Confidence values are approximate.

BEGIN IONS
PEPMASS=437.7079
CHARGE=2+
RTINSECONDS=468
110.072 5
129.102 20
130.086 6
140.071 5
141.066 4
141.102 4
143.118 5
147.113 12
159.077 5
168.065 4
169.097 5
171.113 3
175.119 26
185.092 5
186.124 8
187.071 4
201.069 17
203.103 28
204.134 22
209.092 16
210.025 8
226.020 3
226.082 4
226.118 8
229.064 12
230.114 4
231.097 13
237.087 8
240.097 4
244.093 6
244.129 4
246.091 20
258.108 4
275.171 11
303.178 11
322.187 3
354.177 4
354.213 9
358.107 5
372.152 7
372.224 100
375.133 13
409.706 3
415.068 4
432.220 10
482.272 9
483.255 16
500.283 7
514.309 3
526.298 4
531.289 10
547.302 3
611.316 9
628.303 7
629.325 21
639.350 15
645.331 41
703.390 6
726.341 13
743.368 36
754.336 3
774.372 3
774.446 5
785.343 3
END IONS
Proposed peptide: MNEQPAGK (very high)
Modified residues: none
Theoretical neutral mass: 873.4015 Da
Precursor mass error: -0.2 ppm
Matched intensity: 56%
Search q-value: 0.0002
Protein match: 40S ribosomal protein S30 (A0A0F7SP60)
Protein's organism: Phaffia rhodozyma
Residues whose order the peaks leave open: none
Marked peaks: 147.11 is y1, 204.13 is y2, 275.17 is y3, 372.22 is y4, 500.28 is y5, 629.33 is y6, 743.37 is y7, 246.09 is b2, 375.13 is b3, 129.10 is y1-H2O, 130.09 is y1-NH3, 186.12 is y2-H2O, 354.21 is y4-H2O, 483.26 is y5-NH3, 611.32 is y6-H2O, 726.34 is y7-NH3, 229.06 is b2-NH3, 358.11 is b3-NH3, 141.10 is int PA-CO, 169.10 is int PA, 226.08 is int NE-H2O, 226.12 is int QP, 230.11 is int EQ-CO, 240.10 is int EQ-H2O, 244.09 is int NE, 258.11 is int EQ, 354.18 is int QPAG, 372.15 is int NEQ

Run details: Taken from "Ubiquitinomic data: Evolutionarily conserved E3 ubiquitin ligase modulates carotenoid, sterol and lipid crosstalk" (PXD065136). Organism(s): Phaffia rhodozyma. Recorded for this sample: strain: CBS 6938; genotype: wild type; material: cells; time: 12 h culture; extract: K-ε-GG ubiquitin remnant peptide enrichment. Proteins were subjected to digestion with trypsin. Which instrument and fragmentation? Q Exactive HF-X and HCD.